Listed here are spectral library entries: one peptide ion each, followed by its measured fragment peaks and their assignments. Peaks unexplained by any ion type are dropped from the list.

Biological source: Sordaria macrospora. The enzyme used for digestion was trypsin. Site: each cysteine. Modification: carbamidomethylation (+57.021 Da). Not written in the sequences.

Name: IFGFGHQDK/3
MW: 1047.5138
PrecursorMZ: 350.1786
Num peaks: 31
84.08 9 Imm-K-NH3
86.10 84 Imm-L/I
110.07 5 Imm-H
120.08 100 Imm-F
129.10 6 y1-H2O
130.09 5 y1-NH3
147.11 6 y1
167.09 2 internal GH-CO
177.10 28 internal FG-CO
195.09 5 internal GH
205.10 12 internal FG
233.16 12 a2
261.16 1 b2
262.14 3 y2
264.13 3 y4++
266.12 3 internal HQ
292.64 4 y5++
323.15 5 internal GHQ
342.16 2 internal FGH
366.18 5 y6++
373.17 7 y3-NH3
381.15 2 internal HQD
390.20 6 y3
394.69 8 y7++
399.18 3 internal GFGH
438.17 4 internal GHQD
468.22 3 y8++
566.26 1 y5-H2O
584.28 25 y5
731.35 7 y6
788.37 14 y7
P(correct): 99%

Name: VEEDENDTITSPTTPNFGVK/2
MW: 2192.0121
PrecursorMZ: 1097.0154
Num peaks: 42
201.12 7 a2
212.10 2 internal PN
229.12 14 b2
245.08 7 internal ED
259.09 2 internal EE
303.20 8 y3
356.11 5 internal EED-H2O
358.16 5 b3
359.12 3 internal DEN
374.12 5 internal EED
450.27 6 y4
473.19 6 b4
474.15 4 internal DEND
503.16 2 internal EEDE
515.26 7 internal PNFGV
574.23 2 a5
602.23 3 b5
644.34 3 y6-NH3
661.37 86 y6
716.27 4 b6
762.42 9 y7
814.26 3 b7-NH3
831.29 6 b7
863.45 2 y8
914.32 8 b8-H2O
932.34 7 b8
942.50 6 y9-H2O
960.51 100 y9
1028.42 4 b9-NH3
1047.54 52 y10
1129.46 2 b10-NH3
1130.58 2 y11-H2O
1131.56 2 y11-NH3
1148.59 93 y11
1261.68 15 y12
1262.67 23 y12 isotope
1362.74 15 y13
1460.73 2 y14-NH3
1477.75 6 y14
1478.75 10 y14 isotope
1591.79 7 y15
1592.79 10 y15 isotope
P(correct): 99%

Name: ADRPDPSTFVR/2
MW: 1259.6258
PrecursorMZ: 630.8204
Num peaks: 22
112.09 3 Imm-R-NH3
120.08 5 Imm-F
158.09 1 y1-NH3
159.08 1 a2
175.12 14 y1
187.07 3 b2
257.16 3 y2-NH3
315.18 1 a3
326.15 3 b3-NH3
343.17 15 b3
369.19 8 internal DRP
433.21 1 internal PSTF
529.28 3 y9-NH3++
537.79 21 y9++
555.25 67 b5
688.38 2 y6-H2O
689.36 2 y6-NH3
706.39 100 y6
821.41 1 y7
840.39 4 b8
918.47 19 y8
987.45 8 b9
P(correct): 99%

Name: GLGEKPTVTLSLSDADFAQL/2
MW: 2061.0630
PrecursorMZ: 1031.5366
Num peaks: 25
143.12 12 a2
171.11 11 b2
242.15 100 y2-H2O
243.13 81 y2-NH3
260.16 56 y2
314.17 22 y3-NH3
331.20 21 y3
334.14 18 internal ADF
347.17 13 internal FAQ
357.18 17 b4
389.13 31 internal SDAD
485.27 15 b5
533.80 13 b11-NH3++
683.37 11 b7
782.44 59 b8
883.49 20 b9
996.58 59 b10
1065.58 18 b11-H2O
1083.61 37 b11
1178.68 20 b12-H2O
1179.67 13 b12-NH3
1196.69 47 b12
1283.70 14 b13
1469.77 17 b15
1584.79 18 b16
P(correct): 99%